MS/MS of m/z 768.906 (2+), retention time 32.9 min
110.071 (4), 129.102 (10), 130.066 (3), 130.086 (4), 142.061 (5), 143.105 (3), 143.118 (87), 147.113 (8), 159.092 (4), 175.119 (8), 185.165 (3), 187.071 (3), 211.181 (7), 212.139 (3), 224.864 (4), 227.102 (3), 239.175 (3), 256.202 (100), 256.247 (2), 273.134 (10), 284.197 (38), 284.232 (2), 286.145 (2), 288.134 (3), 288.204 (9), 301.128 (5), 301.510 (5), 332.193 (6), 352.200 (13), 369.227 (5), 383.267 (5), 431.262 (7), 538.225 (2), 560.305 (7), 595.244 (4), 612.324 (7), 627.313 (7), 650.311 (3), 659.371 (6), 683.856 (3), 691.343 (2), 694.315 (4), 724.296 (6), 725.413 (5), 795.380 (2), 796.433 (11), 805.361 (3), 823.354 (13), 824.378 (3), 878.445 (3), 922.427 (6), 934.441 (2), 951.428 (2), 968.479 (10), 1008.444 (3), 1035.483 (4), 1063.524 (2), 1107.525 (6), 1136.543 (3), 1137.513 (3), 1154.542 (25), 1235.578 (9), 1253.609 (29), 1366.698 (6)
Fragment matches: y1 = 147.113, y3 = 332.193, y4 = 431.262, y5 = 560.305, y6 = 659.371, y7 = 796.433, y9 = 968.479, y11 = 1154.542, y12 = 1253.609, y12²⁺ = 627.313, y13 = 1366.698, y13²⁺ = 683.856, b2 = 284.197, b3 = 383.267, b8 = 878.445, y1-H2O = 129.102, y1-NH3 = 130.086, y11-H2O = 1136.543, y11-NH3 = 1137.513, a1 = 143.118, a2 = 256.202, internal GE = 187.071, imm(H) = 110.071
Potential peptides:
  (cam)-LLVGEGDHVEVGQK, probability 0.85
  another sequence or form, probability 0.15
Formula: C66H109N19O23
Theoretical neutral mass: 1535.7944 Da
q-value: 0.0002
Observed mass: 1535.797 Da
Order taken from the database: G4-E5, G6-D7, G12-Q13

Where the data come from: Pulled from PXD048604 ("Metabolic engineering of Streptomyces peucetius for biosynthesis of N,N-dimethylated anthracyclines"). The sample was sourced from Streptomyces peucetius subsp. caesius. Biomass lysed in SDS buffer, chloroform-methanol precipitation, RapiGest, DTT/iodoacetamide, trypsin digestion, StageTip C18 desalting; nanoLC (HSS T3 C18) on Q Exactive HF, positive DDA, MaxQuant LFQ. Peptides were generated by digestion with trypsin. Instrument: Q Exactive HF, HCD.